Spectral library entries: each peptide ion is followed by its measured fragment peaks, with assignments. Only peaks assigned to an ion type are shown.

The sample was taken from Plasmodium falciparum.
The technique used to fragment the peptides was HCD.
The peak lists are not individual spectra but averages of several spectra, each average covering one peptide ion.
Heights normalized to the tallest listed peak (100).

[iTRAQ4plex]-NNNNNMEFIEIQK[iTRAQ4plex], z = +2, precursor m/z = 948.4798
> 145.109 38 = intact tag
> 229.094 21 = NN internal
> 231.159 7 = a1
> 243.135 5 = IE internal
> 259.154 33 = b1
> 261.160 5 = FI internal
> 291.217 100 = y1
> 343.138 5 = NNN internal
> 373.198 12 = b2
> 390.202 5 = EFI internal
> 401.267 19 = y2-H2O
> 402.249 36 = y2-NH3
> 419.276 33 = y2
> 459.244 5 = a3
> 487.240 20 = b3
> 532.361 36 = y3
> 584.260 5 = b4-NH3
> 601.285 18 = b4
> 643.396 7 = y4-H2O
> 661.405 29 = y4
> 698.302 13 = b5-NH3
> 715.329 29 = b5
> 774.490 13 = y5
> 829.340 6 = b6-NH3
> 846.368 11 = b6
> 921.560 14 = y6
> 939.975 12 = precursor-NH3 2+
> 958.387 13 = b7-NH3
> 975.409 21 = b7
> 1050.606 7 = y7
> 1105.453 8 = b8-NH3
> 1122.483 12 = b8
> 1181.646 5 = y8
> 1235.563 5 = b9
Estimated confidence: 0.99

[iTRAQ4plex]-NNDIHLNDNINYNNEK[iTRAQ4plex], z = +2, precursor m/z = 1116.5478
> 110.072 17 = imm H
> 136.076 4 = imm Y
> 145.108 14 = intact tag
> 200.140 2 = LN-CO internal
> 223.156 5 = IH-CO internal
> 228.135 3 = LN internal
> 229.094 6 = NN internal
> 230.078 4 = ND internal
> 251.151 8 = IH internal
> 259.152 8 = b1
> 278.114 2 = NY internal
> 291.216 35 = y1
> 344.121 3 = NDN internal
> 365.194 2 = HLN internal
> 373.196 7 = b2
> 402.248 7 = y2-H2O
> 420.259 9 = y2
> 457.207 2 = LNDN internal
> 471.196 5 = b3-NH3
> 480.221 4 = NDIH internal
> 488.223 100 = b3
> 517.276 2 = y3-NH3
> 534.302 10 = y3
> 631.319 4 = y4-NH3
> 648.346 11 = y4
> 710.373 9 = a5
> 721.343 2 = b5-NH3
> 738.368 17 = b5
> 794.388 2 = y5-NH3
> 811.410 7 = y5
> 908.425 3 = y6-NH3
> 925.453 7 = y6
> 965.498 2 = b7
> 1038.537 2 = y7
> 1080.522 2 = b8
> 1135.554 2 = y8-NH3
> 1152.581 3 = y8
> 1194.569 2 = b9
> 1364.626 2 = y10-NH3
> 1381.648 2 = y10
Estimated confidence: 0.99

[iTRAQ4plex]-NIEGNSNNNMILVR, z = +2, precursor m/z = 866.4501
> 145.107 67 = intact tag
> 158.091 9 = y1-NH3
> 175.117 57 = y1
> 231.155 15 = a1
> 259.150 100 = b1
> 274.185 10 = y2
> 344.239 15 = a2
> 372.234 28 = b2
> 387.268 14 = y3
> 501.276 35 = b3
> 672.337 13 = b5
> 859.480 5 = y7
> 1060.557 13 = y9
> 1360.662 18 = y12
> 1473.746 9 = y13
Estimated confidence: 0.99

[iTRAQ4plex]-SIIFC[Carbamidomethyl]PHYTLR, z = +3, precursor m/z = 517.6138
> 145.109 11 = intact tag
> 158.092 6 = y1-NH3
> 175.119 16 = y1
> 204.146 5 = a1
> 207.124 9 = PH-CO internal
> 232.141 19 = b1
> 235.119 19 = PH internal
> 288.204 4 = y2
> 301.129 5 = HY internal
> 317.231 5 = a2
> 327.215 4 = b2-H2O
> 345.190 9 = y5 2+
> 345.225 35 = b2
> 389.251 24 = y3
> 393.717 5 = y6 2+
> 430.315 23 = a3
> 458.310 53 = b3
> 500.263 5 = b7 2+
> 511.611 4 = precursor-H2O 3+
> 534.305 6 = y4-H2O
> 535.286 5 = y4-NH3
> 547.263 3 = y8 2+
> 552.314 100 = y4
> 577.384 12 = a4
> 603.809 5 = y9 2+
> 605.379 33 = b4
> 623.313 5 = b9-H2O 2+
> 672.343 3 = y5-NH3
> 689.373 39 = y5
> 737.414 4 = a5
> 765.411 11 = b5
> 769.406 3 = y6-NH3
> 786.426 62 = y6
> 946.456 9 = y7
> 1093.523 4 = y8
Estimated confidence: 0.99

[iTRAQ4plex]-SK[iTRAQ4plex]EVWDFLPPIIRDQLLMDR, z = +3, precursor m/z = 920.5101
> 145.108 25 = intact tag
> 175.119 100 = y1
> 183.149 10 = LP-CO internal
> 211.144 12 = LP internal
> 229.118 13 = EV internal
> 242.150 9 = QL internal
> 357.177 11 = DQL internal
> 517.282 66 = b6 2+
> 590.816 32 = b7 2+
> 605.388 13 = a3
> 633.379 66 = b3
> 647.359 17 = y5
> 704.460 10 = a4
> 725.398 35 = y12-NH3 2+
> 732.452 28 = b4
> 733.912 52 = y12 2+
> 775.420 27 = y6
> 863.987 70 = y14 2+
> 890.448 10 = y7
> 912.499 9 = y15-H2O 2+
> 912.993 18 = y15-NH3 2+
> 914.510 31 = precursor-H2O 3+
> 993.059 16 = b14 2+
> 1014.542 25 = y16 2+
> 1033.558 37 = b6
> 1064.079 14 = y17 2+
> 1064.581 29 = y17 2+ 13C
> 1128.598 12 = y18 2+
> 1129.100 19 = y18 2+ 13C
> 1180.627 15 = b7
> 1265.705 9 = a8
> 1293.710 41 = b8
> 1449.796 14 = y12-NH3
Estimated confidence: 0.99